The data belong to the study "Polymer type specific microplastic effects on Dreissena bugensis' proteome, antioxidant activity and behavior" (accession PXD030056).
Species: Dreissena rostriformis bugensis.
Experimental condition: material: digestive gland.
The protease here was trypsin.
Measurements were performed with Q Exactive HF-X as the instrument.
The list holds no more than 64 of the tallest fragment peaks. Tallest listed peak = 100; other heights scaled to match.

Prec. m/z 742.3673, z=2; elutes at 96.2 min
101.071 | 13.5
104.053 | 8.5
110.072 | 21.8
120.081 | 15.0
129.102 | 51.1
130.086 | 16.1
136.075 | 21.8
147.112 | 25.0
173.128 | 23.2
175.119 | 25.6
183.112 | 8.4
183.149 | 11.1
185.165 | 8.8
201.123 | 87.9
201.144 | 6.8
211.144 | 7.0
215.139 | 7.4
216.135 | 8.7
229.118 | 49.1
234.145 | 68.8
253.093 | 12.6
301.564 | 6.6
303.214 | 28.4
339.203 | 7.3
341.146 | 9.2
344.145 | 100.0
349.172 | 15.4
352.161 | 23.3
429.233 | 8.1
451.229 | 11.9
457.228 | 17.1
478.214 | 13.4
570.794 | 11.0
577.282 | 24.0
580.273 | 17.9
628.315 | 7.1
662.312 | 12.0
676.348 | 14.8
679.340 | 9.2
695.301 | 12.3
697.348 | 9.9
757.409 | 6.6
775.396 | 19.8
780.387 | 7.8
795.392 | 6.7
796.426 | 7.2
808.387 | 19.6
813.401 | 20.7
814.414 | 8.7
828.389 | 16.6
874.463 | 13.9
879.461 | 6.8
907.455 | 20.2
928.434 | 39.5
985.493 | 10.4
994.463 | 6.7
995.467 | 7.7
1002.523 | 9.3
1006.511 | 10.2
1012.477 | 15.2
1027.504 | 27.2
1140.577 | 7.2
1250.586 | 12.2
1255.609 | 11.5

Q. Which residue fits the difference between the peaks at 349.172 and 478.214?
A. The interval measures 129.042 and matches glutamate (E), residue mass 129.043.

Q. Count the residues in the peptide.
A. It has 13 residues.

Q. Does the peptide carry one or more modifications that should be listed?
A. None to report.

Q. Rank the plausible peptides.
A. DLDLVDHVVEDSK
Conf.: 99%

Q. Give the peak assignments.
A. 147.112 y(1) | 234.145 y(2) | 349.172 y(3) | 478.214 y(4) | 577.282 y(5) | 676.348 y(6) | 813.401 y(7) | 928.434 y(8) | 1027.504 y(9) | 1140.577 y(10) | 570.794 y(10)^2+ | 1255.609 y(11) | 628.315 y(11)^2+ | 229.118 b(2) | 344.145 b(3) | 457.228 b(4) | 808.387 b(7) | 907.455 b(8) | 1006.511 b(9) | 1250.586 b(11) | 129.102 y(1)-18 | 130.086 y(1)-17 | 216.135 y(2)-18 | 795.392 y(7)-18 | 201.123 a(2) | 429.233 a(4) | 780.387 a(7) | 879.461 a(8) | 253.093 int(DH) | 352.161 int(VDH) | 451.229 int(VDHV) | 110.072 imm H

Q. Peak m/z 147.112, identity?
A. m/z 147.112: y(1), the last residue (K), charge 1+.